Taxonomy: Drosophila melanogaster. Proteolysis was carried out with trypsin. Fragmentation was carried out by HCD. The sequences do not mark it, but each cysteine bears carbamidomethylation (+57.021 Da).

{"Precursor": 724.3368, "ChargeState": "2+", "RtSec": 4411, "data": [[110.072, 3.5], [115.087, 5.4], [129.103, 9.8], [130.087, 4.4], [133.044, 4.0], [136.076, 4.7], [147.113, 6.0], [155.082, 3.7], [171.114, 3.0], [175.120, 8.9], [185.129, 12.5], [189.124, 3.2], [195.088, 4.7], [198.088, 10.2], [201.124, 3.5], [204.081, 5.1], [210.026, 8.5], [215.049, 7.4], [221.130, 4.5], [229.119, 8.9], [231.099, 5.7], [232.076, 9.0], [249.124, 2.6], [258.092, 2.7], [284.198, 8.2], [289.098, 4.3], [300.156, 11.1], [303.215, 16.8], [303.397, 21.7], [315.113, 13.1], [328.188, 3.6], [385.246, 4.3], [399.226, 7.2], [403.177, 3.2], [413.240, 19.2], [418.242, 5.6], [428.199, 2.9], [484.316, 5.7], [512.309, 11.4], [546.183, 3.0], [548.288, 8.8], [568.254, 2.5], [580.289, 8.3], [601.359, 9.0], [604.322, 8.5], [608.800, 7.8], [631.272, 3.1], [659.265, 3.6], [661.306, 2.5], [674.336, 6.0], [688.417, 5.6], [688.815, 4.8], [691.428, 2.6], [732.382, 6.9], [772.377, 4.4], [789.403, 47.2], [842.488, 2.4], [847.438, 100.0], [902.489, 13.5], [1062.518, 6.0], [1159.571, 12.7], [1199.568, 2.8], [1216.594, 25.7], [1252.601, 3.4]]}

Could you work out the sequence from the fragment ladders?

A precursor at m/z 724.3368 with charge 2+ means a neutral mass of 1446.659 Da.

Starting from water plus a proton (19.018), the y series reads from the C-terminus:
y1 147.113: +128.095 = K
y2 303.215: +156.102 = R
y3 418.242: +115.027 = D
y4 604.322: +186.080 = W
y5 732.382: +128.060 = Q
y6 789.403: +57.021 = G
y7 902.489: +113.086 = L/I
y8 1062.518: +160.029 = C(+57.02)
y9 1159.571: +97.053 = P
y10 1216.594: +57.023 = G
Intact peptide (MH+) less the final y ion: 231.07 = perhaps A + C(+57.02) (order unknown)

b ladder, read from the N-terminal end, beginning with a proton (1.007):
b2 232.076: +231.069 = perhaps A + C(+57.02) (order unknown)
b3 289.098: +57.022 = G
b5 546.183: +257.085 = perhaps C(+57.02) + P, or E + Q (order unknown)
b6 659.265: +113.082 = L/I

From these steps alone: {231.069}GPCLGQWDRK. Any L could be I.

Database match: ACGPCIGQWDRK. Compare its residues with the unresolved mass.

231.069 Da is AC(+57.02), whose residues add up to 231.068.
Its calculated mass is 1446.650 Da, and the precursor gives 1446.659.

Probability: 99%
Ion assignments:
129.103  y1-H2O
130.087  y1-NH3
133.044  immonium C(cam)
147.113  y1
204.081  a2
232.076  b2
289.098  b3
303.215  y2
315.113  internal CGP
418.242  y3
428.199  internal GPCI
546.183  b5
580.289  y9++
604.322  y4
608.800  y10++
631.272  a6
659.265  b6
688.815  y11++
732.382  y5
772.377  y6-NH3
789.403  y6
902.489  y7
1062.518  y8
1159.571  y9
1199.568  y10-NH3
1216.594  y10